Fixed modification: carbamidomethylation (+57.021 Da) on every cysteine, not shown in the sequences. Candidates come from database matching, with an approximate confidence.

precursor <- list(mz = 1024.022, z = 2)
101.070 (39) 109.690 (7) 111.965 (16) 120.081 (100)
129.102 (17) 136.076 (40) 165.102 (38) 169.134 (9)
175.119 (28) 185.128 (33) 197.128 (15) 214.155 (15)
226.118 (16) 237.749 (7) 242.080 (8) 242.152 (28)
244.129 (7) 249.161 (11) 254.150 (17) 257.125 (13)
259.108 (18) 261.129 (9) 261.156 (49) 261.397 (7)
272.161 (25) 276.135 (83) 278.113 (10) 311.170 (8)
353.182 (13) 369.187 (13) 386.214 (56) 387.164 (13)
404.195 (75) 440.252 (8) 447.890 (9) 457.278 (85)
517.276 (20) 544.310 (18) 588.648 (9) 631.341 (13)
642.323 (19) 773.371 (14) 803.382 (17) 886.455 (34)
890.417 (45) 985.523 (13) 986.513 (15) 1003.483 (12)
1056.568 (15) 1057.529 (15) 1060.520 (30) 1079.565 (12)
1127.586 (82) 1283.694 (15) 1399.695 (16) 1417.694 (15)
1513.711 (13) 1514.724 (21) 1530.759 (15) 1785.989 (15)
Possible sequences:
  FQQLIEDLGISGDSSPVNK | 0.99
PTMs: none | Molecular formula: C89H143N23O32 | Intensity explained: 58% | Cleavages seen: 11 of 18
Ion assignments: [(101.070, "Imm-Q"), (120.081, "Imm-F"), (129.102, "y1-H2O+"), (169.134, "internal PV-CO"), (197.128, "internal PV"), (214.155, "internal QL-CO"), (242.152, "internal QL"), (244.129, "y2-NH3+"), (257.125, "internal QQ"), (259.108, "b2-NH3+"), (261.156, "y2+"), (276.135, "b2+"), (311.170, "internal PVN"), (387.164, "b3-NH3+"), (404.195, "b3+"), (440.252, "y4-NH3+"), (457.278, "y4+"), (517.276, "b4+"), (544.310, "y5+"), (631.341, "y6+"), (803.382, "y8+"), (886.455, "y17++"), (890.417, "y9+"), (1060.520, "y11+"), (1399.695, "b13-NH3+"), (1417.694, "y14+"), (1513.711, "y15-NH3+"), (1514.724, "y15-NH3+ M+1"), (1530.759, "y15+")]

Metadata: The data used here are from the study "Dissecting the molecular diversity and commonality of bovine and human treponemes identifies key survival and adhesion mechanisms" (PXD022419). Recorded for this sample: organism: Treponema pedis; material: cell pellet. Digestion protease: trypsin. MS/MS acquired on Q Exactive.